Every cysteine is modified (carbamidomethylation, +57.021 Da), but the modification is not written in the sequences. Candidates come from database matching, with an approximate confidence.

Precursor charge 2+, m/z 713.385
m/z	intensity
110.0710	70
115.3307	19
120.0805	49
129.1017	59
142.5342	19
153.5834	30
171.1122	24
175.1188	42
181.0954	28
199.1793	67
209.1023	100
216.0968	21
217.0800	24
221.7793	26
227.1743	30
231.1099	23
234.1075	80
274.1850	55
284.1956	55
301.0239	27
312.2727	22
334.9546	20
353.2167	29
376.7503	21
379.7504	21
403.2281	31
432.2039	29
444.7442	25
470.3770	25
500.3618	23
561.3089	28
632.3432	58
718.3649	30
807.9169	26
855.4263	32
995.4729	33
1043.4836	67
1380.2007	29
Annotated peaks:
m/z 110.0710: imm H
m/z 199.1793: a2
m/z 284.1956: b3
m/z 274.1850: y2
m/z 175.1188: y1
m/z 855.4263: y7
m/z 403.2281: y3
m/z 227.1743: b2
m/z 718.3649: y6
Sequence: LLGVSTHSLDEVR [99%]
Modifications: none
Bond coverage: 7 of 12
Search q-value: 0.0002
Measured neutral mass: 1424.755 Da
Order not fixed by the main ion series: V4-T6, S8-D10

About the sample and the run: Organism of origin: Nitrospira moscoviensis. Conditions of this sample: run type: fraction series; strain: M-1; genome: NZ_CP011801.1; material: cells; medium: NOB mineral salts medium with nitrite; setting: membrane bioreactor, steady state; extract: soluble protein fraction, high pH reversed-phase fractionated; fraction: high pH fraction 5. The proteins were cleaved with trypsin. For these measurements the instrument was Q Exactive.